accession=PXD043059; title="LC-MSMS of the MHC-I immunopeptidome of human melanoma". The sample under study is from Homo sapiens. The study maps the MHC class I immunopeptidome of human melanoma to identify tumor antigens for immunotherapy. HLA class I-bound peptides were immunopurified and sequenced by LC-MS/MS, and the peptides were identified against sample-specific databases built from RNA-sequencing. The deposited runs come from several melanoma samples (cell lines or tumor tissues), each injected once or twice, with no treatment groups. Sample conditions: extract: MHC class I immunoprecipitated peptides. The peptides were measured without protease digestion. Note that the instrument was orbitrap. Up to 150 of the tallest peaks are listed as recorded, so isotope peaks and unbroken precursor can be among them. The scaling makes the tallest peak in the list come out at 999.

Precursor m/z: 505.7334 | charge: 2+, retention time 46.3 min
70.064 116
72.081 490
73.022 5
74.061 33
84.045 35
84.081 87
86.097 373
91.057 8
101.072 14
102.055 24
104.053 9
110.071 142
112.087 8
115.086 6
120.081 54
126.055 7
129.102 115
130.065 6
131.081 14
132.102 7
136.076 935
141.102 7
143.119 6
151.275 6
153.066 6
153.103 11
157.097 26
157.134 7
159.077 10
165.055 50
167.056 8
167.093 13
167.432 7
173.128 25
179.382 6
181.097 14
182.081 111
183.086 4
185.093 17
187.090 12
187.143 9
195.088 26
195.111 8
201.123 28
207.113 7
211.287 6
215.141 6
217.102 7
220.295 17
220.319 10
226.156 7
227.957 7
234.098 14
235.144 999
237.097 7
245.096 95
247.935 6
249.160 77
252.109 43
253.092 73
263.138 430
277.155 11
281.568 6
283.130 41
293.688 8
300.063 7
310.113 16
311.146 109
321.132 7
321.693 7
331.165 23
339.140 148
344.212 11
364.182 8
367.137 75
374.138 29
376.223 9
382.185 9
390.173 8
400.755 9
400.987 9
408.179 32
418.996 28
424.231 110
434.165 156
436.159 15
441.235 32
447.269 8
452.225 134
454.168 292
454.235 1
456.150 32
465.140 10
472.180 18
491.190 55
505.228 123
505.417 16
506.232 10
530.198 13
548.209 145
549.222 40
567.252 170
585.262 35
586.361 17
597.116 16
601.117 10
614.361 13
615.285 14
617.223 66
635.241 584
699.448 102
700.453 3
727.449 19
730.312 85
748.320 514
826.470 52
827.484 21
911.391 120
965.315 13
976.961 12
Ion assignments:
ion	m/z
immonium V	72.081
immonium L/I	86.097
immonium H	110.071
immonium Y	136.076
int(GH-CO)	167.093
int(IS-CO)	173.128
y1	182.081
y1 isotope	183.086
int(GH)	195.088
int(IS)	201.123
a2	235.144
int(YI-CO)	249.160
int(GGH)	252.109
int(HD)	253.092
b2	263.138
int(YI)	277.155
int(GHD)	310.113
int(SGGH)	339.140
int(GGHD)	367.137
b3	376.223
y3	434.165
y4	491.190
y5-H2O	530.198
y5	548.209
y6-H2O	617.223
y6	635.241
y7-H2O	730.312
y7	748.320
y8	911.391
Suggested sequence: VYISGGHDY (firm)
Monoisotopic mass: 1009.4505 Da
Precursor mass error: +1.7 ppm
Intensity explained: 69%
Order taken from the database: H7-D8